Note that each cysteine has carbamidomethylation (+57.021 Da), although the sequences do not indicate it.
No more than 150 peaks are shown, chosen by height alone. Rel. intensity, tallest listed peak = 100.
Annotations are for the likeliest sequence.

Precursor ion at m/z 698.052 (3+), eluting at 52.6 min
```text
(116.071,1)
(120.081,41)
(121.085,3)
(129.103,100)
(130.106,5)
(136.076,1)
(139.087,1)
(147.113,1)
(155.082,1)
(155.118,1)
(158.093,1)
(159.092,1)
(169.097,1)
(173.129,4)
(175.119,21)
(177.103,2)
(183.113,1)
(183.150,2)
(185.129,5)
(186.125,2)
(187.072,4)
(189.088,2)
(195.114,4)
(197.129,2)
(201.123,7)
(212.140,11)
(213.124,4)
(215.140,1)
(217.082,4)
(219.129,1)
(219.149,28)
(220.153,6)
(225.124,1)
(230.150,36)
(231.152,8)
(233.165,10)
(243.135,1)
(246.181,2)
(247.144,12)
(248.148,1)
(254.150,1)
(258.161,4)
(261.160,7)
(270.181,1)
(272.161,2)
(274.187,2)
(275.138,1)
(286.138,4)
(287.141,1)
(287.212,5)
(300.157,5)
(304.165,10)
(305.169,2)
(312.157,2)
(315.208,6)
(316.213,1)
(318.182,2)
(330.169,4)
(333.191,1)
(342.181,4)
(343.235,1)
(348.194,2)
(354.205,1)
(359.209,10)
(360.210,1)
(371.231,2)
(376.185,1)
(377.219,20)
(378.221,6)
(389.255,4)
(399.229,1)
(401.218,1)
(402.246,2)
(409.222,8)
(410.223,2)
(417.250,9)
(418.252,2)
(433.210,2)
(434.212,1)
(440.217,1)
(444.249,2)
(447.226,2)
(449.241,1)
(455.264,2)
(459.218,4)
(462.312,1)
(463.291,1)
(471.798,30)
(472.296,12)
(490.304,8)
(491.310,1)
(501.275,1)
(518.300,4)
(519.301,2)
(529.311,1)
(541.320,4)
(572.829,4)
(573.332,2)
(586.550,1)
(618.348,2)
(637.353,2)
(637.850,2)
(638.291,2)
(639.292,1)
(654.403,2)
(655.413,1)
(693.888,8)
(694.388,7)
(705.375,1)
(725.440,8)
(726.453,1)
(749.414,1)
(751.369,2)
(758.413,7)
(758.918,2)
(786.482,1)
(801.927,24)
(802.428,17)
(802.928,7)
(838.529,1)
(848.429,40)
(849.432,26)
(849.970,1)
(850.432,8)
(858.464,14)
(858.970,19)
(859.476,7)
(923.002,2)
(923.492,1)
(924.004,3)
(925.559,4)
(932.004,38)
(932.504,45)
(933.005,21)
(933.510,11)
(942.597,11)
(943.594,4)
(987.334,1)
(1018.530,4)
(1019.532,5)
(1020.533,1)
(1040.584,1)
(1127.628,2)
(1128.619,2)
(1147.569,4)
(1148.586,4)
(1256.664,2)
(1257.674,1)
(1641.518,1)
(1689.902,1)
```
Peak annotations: {"175.119": "y1", "274.187": "y2", "402.246": "y3", "471.798": "y8^2", "529.311": "y9^2", "572.829": "y10^2", "637.353": "y11^2", "693.888": "y12^2", "758.413": "y13^2", "801.927": "y14^2", "858.464": "y15^2", "932.004": "y16^2", "230.150": "b2", "377.219": "b3", "490.304": "b4", "158.093": "y1-NH3", "541.320": "y4-NH3", "654.403": "y5-NH3", "725.440": "y6-NH3", "838.529": "y7-NH3", "925.559": "y8-NH3", "1040.584": "y9-NH3", "1127.628": "y10-NH3", "1256.664": "y11-NH3", "923.002": "y16-H2O^2", "923.492": "y16-NH3^2", "212.140": "b2-H2O", "213.124": "b2-NH3", "359.209": "b3-H2O", "462.312": "a4", "173.129": "int. LS-CO", "183.113": "int. LS-H2O", "185.129": "int. LA", "189.088": "int. SE-CO", "201.123": "int. LS", "215.140": "int. EI-CO", "217.082": "int. SE", "225.124": "int. EI-H2O", "233.165": "int. FL-CO", "243.135": "int. EI", "254.150": "int. SLA-H2O", "261.160": "int. FL", "272.161": "int. SLA", "312.157": "int. LSE-H2O", "330.169": "int. LSE", "348.194": "int. FLS", "389.255": "int. KFL", "120.081": "immonium F", "121.085": "immonium F+i", "231.152": "b2+i", "360.210": "b3-H2O+i", "378.221": "b3+i", "472.296": "y8^2+i", "491.310": "b4+i", "573.332": "y10^2+i", "637.850": "y11^2+i", "694.388": "y12^2+i", "758.918": "y13^2+i", "802.428": "y14^2+i", "802.928": "y14^2+2i", "858.970": "y15^2+i", "859.476": "y15^2+2i", "932.504": "y16^2+i", "933.005": "y16^2+2i", "933.510": "y16^2+3i", "1257.674": "y11-NH3+i"}
Putative peptide: TKFLSEIESDSLALRQVR
Assignment confidence: 99%
Chemical formula: C91H154N26O30; Theoretical neutral mass: 2091.1324 Da; Bond coverage: 12 of 17; Species: Homo sapiens; Neutral mass: 2091.134 Da

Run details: The sample derives from Homo sapiens. The digestion used trypsin. Fragmented using HCD.